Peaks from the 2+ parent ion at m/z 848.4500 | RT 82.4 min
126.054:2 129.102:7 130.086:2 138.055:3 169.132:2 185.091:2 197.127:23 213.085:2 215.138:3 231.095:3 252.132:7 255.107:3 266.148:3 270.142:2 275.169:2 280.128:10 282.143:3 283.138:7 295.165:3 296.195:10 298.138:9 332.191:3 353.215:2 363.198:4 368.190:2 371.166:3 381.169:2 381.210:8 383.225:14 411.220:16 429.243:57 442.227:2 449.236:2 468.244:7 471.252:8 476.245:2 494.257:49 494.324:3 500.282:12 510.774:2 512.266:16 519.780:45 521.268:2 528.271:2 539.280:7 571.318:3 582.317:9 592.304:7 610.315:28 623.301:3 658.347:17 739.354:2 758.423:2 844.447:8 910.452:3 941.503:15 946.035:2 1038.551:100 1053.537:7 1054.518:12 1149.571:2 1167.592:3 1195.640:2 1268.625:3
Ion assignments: 275.169 (y2 +QK); 332.191 (y3 +G); 429.243 (y4 +P); 500.282 (y5 +A); 571.318 (y6 +A); 844.447 (y9 +SVS); 941.503 (y10 +P); 471.252 (y10++); 519.780 (y11++ +P); 1167.592 (y12 +Q(+0.98)); 1268.625 (y13 +T); 658.347 (b6); 1038.551 (b10); 129.102 (y1-H2O); 130.086 (y1-NH3); 510.774 (y11-H2O++); 1149.571 (y12-H2O); 298.138 (b3-NH3); 411.220 (b4-NH3); 512.266 (b5-NH3); 185.091 (internal PS); 197.127 (internal LT-H2O); 213.085 (internal TQ(+0.98)-H2O); 215.138 (internal LT); 231.095 (internal TQ(+0.98)); 282.143 (internal PPS); 283.138 (internal PGQ); 381.210 (internal PPSV); 442.227 (internal PSVSA); 468.244 (internal PPSVS); 539.280 (internal PPSVSA)
Best match: QSVLTQ(+0.98)PPSVSAAPGQK (85%); or Q(+0.98)SVLTQPPSVSAAPGQK (10%)
Modifications: deamidation on Q6
Monoisotopic mass: 1694.8839 Da
Explained intensity: 65%
Bonds covered: 11 of 16
Organism: Homo sapiens
Precursor neutral mass: 1694.885 Da
Stretches of unproven order: Q1-L4, S9-V10, Q16-K17

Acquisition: Sampled organism(s): Homo sapiens. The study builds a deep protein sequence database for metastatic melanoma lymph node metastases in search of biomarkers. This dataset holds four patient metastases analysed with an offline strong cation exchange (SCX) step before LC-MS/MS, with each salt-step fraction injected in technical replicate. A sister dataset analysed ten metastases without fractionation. Sample conditions: material: lymph node metastasis tissue; clinical group: metastatic melanoma; extract: tryptic peptides, SCX fractionated; method: nano-LC C18, Q Exactive top10 DDA; fraction: SCX fraction 20 mM KCl. Frag. method: HCD.